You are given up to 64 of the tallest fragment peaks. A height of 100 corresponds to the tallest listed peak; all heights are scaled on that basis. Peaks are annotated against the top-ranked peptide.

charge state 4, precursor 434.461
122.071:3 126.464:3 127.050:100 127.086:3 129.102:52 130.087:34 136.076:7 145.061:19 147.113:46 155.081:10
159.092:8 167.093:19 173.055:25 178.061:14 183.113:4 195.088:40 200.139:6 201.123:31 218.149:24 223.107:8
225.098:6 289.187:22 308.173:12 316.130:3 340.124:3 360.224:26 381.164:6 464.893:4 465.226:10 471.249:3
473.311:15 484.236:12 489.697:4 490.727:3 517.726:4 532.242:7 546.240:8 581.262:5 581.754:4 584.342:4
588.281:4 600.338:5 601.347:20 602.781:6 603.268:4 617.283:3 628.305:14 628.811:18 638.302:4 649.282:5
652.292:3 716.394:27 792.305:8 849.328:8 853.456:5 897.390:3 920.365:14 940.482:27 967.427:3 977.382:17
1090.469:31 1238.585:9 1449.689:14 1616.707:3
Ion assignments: 129.10 y1-H2O, 147.11 y1, 195.09 int. GH, 130.09 y1-NH3, 201.12 y2-NH3, 716.39 y7, 940.48 y9, 360.22 y4, 173.06 b2, 218.15 y2, 289.19 y3, 145.06 a2, 167.09 int. GH-CO, 628.81 y11++ isotope, 473.31 y5, 628.31 y11++, 1449.69 y13, 308.17 int. LGH, 1238.59 y11-NH3, 159.09 W immonium, 200.14 y2-H2O, 225.10 int. SH, 381.16 int. GHW, 853.46 y8, 464.89 y12+++, 584.34 y6-NH3, 340.12 int. SHD, 316.13 int. WE
First choice: GDLGHWESHDQIAAAK
Probability correct: 99%
Formula: C75H111N23O25
Calculated monoisotopic mass: 1733.8121 Da
Intensity explained: 60%
Cleavages seen: 12 of 15
Organism: Sordaria macrospora
Measured neutral mass: 1733.815 Da
Order not shown by the fragments: G1-D2, W6-E7, D10-Q11

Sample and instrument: organism=Sordaria macrospora. The sample: strain: R19027 (wild type); genotype: wild type; genome: PRJNA391581; material: mycelium; time: 7 days; medium: BMM liquid medium; method: trypsin digestion, pH 8. Proteins were digested with trypsin.